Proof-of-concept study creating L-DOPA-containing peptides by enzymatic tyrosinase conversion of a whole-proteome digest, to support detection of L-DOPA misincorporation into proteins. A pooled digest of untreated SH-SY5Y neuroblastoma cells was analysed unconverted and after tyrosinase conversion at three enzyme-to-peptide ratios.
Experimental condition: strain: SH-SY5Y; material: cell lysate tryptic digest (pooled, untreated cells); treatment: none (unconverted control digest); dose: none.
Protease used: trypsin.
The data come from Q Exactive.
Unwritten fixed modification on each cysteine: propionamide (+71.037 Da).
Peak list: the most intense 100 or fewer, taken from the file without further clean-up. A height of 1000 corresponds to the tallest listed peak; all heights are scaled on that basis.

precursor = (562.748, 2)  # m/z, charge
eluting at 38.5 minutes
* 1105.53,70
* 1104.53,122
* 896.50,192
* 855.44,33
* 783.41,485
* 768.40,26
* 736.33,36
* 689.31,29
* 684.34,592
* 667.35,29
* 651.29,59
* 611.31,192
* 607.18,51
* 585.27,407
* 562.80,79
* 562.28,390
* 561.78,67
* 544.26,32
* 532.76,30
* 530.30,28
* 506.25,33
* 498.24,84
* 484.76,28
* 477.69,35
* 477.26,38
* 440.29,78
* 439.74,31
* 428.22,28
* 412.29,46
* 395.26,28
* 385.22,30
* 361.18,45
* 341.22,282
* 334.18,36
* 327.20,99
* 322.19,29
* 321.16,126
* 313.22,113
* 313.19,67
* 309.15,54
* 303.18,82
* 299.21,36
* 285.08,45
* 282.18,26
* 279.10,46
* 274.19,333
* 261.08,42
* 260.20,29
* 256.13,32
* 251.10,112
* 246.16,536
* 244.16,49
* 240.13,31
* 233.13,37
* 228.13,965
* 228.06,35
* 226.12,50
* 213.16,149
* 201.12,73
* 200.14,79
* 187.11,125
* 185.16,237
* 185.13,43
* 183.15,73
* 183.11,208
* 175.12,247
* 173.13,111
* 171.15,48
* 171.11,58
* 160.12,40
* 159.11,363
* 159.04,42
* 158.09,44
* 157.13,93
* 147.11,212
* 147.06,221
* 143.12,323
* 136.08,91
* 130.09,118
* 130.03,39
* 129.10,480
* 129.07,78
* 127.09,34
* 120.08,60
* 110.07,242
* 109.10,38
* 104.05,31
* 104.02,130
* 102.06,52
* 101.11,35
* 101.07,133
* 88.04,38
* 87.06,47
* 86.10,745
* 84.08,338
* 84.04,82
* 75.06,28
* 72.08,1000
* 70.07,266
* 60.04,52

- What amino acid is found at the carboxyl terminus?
  Lysine (K).

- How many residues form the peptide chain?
  Peptide length = 9 residues.

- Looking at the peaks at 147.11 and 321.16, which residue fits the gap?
  Measured gap 174.05 versus residue mass 174.05: a match to cysteine (C) with propionamide.

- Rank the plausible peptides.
  GICECGVCK, 98%

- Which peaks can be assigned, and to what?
  V immonium 72.08
E-H2O immonium 84.04
K-NH3 immonium 84.08
L/I immonium 86.10
K immonium 101.11
E immonium 102.06
y1-H2O 129.10
y1-NH3 130.09
a2 143.12
y1 147.11
b2 171.11
y2 321.16
y7++ 477.69
y5 651.29
Further peaks fit a co-eluting peptide: GAVIVVSHDAR [z=2] - b2 129.07, y1 175.12, b3 228.13, y2 246.16, b4 341.22, y3 361.18, b5 440.29, y4 498.24, y5 585.27, y6 684.34, y7 783.41, y8 896.50